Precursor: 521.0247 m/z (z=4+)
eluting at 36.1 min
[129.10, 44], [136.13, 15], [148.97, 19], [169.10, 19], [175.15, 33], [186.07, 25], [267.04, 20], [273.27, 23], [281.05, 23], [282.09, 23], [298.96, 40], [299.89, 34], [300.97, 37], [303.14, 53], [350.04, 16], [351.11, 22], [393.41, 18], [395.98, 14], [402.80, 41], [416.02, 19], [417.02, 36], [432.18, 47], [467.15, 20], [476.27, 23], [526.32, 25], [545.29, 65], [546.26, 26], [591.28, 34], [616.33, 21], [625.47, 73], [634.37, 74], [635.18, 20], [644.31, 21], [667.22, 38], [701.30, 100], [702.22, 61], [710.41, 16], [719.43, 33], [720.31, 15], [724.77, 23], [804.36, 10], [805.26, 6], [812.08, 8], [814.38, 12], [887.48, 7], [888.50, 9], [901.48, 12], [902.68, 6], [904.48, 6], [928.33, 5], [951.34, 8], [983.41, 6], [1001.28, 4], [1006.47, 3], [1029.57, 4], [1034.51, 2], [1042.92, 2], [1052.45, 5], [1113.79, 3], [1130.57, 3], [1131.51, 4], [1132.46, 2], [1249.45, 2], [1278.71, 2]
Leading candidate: HEEAISHFTQSIGVIEKR
Confidence: firm
Mods: none
Chemical formula: C91H145N27O29
Calculated mass: 2080.0702 Da
Mass error: -0.2 ppm
Bond coverage: 15 of 17
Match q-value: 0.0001
Observed mass: 2080.070 Da
Explained peaks:
m/z 701.30: y6
m/z 634.37: b11^2+
m/z 545.29: y4
m/z 303.14: y2
m/z 432.18: y3
m/z 402.80: b7^2+
m/z 667.22: b6
m/z 175.15: y1
m/z 719.43: b13^2+
m/z 546.26: y4 M+1
m/z 273.27: y4^2+
m/z 476.27: b8^2+
m/z 351.11: y6^2+
m/z 644.31: y5
m/z 467.15: b4
m/z 267.04: b2
m/z 710.41: b13-18^2+
m/z 395.98: b3
m/z 901.48: y8
m/z 814.38: y7
m/z 804.36: b7
m/z 951.34: b8
m/z 902.68: y8 M+1
m/z 805.26: b7 M+1
m/z 1052.45: b9
m/z 1029.57: y9
m/z 1130.57: y10
m/z 1249.45: b11-18

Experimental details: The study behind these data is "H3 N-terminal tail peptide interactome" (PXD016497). Derived from Xenopus laevis. Sample conditions: material: egg extract; extract: biotinylated H3.3 N-terminal tail peptide pull-down, streptavidin beads. Enzyme: trypsin. Fragmentation: HCD; instrument: Orbitrap Fusion. Fragments were measured at unit resolution, so match them within 0.5 m/z.